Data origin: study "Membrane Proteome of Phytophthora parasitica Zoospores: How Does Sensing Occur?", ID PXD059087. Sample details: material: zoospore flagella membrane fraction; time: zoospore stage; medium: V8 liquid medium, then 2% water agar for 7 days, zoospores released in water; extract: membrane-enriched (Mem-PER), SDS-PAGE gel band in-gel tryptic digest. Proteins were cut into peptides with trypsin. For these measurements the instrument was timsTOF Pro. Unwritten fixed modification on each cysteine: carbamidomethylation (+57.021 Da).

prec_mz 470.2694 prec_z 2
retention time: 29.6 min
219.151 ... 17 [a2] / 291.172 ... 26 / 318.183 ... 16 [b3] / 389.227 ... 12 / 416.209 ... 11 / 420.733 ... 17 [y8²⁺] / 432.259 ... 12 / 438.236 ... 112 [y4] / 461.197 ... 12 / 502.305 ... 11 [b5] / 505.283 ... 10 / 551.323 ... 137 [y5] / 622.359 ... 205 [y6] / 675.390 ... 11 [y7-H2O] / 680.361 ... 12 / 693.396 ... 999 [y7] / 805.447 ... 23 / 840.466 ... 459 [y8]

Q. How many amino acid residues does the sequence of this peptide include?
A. Residue count: 9.

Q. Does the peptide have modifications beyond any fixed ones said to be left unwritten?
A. Nope.

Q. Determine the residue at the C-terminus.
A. Lysine (K).

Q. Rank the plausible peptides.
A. VFAALFGSK, probability 99%

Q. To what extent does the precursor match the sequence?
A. theoretical_mz=470.2686; error=+1.8 ppm.